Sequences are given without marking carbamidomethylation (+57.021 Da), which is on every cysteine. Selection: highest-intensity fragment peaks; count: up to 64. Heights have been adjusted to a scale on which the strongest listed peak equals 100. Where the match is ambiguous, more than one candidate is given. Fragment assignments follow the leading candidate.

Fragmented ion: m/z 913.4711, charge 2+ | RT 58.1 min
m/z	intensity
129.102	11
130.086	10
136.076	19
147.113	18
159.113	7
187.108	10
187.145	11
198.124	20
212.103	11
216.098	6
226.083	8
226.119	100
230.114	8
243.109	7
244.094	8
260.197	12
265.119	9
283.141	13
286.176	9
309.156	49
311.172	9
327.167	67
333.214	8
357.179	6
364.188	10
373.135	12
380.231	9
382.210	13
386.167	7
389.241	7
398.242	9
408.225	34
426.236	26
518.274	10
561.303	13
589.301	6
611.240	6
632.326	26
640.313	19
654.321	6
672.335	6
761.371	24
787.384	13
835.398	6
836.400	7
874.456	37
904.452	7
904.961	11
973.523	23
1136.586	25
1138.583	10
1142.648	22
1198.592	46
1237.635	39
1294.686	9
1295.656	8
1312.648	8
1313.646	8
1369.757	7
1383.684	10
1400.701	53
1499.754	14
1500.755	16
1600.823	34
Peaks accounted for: 147.11 -> y1 +K, 260.20 -> y2 +L, 389.24 -> y3 +E, 632.33 -> y5 +NE, 761.37 -> y6 +E, 874.46 -> y7 +L, 973.52 -> y8 +V, 1136.59 -> y9 +Y, 1237.64 -> y10 +T, 1400.70 -> y11 +Y, 1499.75 -> y12 +V, 1600.82 -> y13 +T, 226.12 -> b2 +PQ, 327.17 -> b3 +T, 426.24 -> b4 +V, 589.30 -> b5 +Y, 129.10 -> y1-H2O, 130.09 -> y1-NH3, 1383.68 -> y11-NH3, 309.16 -> b3-H2O, 408.23 -> b4-H2O, 672.34 -> b6-H2O, 835.40 -> b7-H2O, 198.12 -> a2, 398.24 -> a4, 561.30 -> a5, 904.96 -> precursor-NH3²⁺, 212.10 -> QT-H2O internal, 216.10 -> EN-CO internal, 226.08 -> EN-H2O internal, 230.11 -> QT internal, 244.09 -> EN internal, 265.12 -> YT internal, 357.18 -> LEN internal, 364.19 -> TVY internal, 373.14 -> ENE internal, 136.08 -> Imm-Y, 1500.76 -> y12+i
Shortlist:
1. PQTVYTYVLENEELK (99%)
Chemical formula: C83H128N18O28 | Monoisotopic mass: 1824.9145 Da | Share of listed intensity explained: 74% | Backbone bonds with an ion: 12 of 14 | Precursor neutral mass: 1824.928 Da | Order not fixed by the main ion series: P1-Q2, N11-E12

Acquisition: Digestion: trypsin. Frag. method: HCD.